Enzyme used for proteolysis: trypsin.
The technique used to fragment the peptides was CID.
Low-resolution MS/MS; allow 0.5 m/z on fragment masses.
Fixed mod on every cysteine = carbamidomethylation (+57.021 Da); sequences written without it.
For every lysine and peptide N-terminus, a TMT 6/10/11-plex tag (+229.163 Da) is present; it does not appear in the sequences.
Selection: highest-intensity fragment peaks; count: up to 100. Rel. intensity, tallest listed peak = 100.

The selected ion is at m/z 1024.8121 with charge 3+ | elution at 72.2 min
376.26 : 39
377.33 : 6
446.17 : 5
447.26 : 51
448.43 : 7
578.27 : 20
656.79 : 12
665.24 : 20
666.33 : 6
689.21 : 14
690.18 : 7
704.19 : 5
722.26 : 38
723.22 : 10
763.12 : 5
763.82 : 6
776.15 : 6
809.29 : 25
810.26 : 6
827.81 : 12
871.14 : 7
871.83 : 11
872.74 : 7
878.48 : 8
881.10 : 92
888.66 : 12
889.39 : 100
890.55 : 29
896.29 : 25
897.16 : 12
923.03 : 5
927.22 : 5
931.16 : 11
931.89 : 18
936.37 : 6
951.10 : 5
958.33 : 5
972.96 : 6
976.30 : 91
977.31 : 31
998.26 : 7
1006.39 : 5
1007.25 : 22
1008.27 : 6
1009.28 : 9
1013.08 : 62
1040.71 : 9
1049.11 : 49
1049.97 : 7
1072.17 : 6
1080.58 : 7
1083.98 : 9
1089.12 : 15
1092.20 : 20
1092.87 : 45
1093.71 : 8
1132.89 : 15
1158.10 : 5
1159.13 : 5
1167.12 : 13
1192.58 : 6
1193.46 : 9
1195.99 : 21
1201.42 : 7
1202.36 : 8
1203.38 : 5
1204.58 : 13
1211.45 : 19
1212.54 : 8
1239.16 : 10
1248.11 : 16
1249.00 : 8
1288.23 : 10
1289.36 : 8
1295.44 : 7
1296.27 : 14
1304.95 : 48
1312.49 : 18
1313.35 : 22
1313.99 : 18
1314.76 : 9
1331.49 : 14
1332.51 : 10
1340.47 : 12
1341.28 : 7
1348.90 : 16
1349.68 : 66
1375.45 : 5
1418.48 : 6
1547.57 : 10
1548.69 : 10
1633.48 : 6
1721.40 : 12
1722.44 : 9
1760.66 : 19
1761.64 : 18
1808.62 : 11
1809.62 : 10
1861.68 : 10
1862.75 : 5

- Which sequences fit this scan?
  SENESLSPEESENVTGEESSGSMAK
Estimated confidence: very strong

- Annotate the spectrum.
  376.26 [y1] | 447.26 [y2] | 578.27 [y3] | 665.24 [y4] | 722.26 [y5] | 809.29 [y6] | 896.29 [y7] | 1211.45 [y10] | 1312.49 [y11] | 656.79 [y11²⁺] | 763.12 [y13²⁺] | 827.81 [y14²⁺] | 1049.11 [y18²⁺] | 1092.87 [y19²⁺] | 1192.58 [y21²⁺] | 1313.99 [y23²⁺] | 446.17 [b2] | 689.21 [b4] | 776.15 [b5] | 889.39 [b6] | 976.30 [b7] | 1202.36 [b9] | 1331.49 [b10] | 1418.48 [b11] | 1547.57 [b12] | 1760.66 [b14] | 881.10 [b14²⁺] | 1861.68 [b15] | 931.89 [b15²⁺] | 1089.12 [b18²⁺] | 1132.89 [b19²⁺] | 1204.58 [b21²⁺] | 1348.90 [b24²⁺] | 704.19 [y5-H2O] | 1193.46 [y10-H2O] | 1295.44 [y11-NH3] | 958.33 [b7-H2O] | 1167.12 [b20-H2O²⁺] | 871.83 [b14-H2O²⁺ or y15²⁺] | 1248.11 [b22²⁺ or y22-H2O²⁺] | 1304.95 [b23-H2O²⁺ or y23-H2O²⁺] | 377.33 [y1+i] | 448.43 [y2+i] | 666.33 [y4+i] | 690.18 [b4+i] | 723.22 [y5+i] | 810.26 [y6+i] | 890.55 [b6+i] | 897.16 [y7+i] | 977.31 [b7+i] | 1203.38 [b9+i] | 1212.54 [y10+i] | 1332.51 [b10+i] | 1548.69 [b12+i] | 1761.64 [b14+i] | 1862.75 [b15+i]

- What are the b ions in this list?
  b2, b4, b5, b6, b7, b9, b10, b11, b12, b14, b15, b18, b19, b21 and b24.

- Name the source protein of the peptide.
  Actin-histidine N-methyltransferase (Setd3, Q91WC0), residues 565 to 589.

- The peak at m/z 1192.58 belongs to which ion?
  The signal at m/z 1192.58 corresponds to y21²⁺, namely the last 21 residues (SLSPEESENVTGEESSGSMAK), charge 2+.

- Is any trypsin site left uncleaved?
  Zero.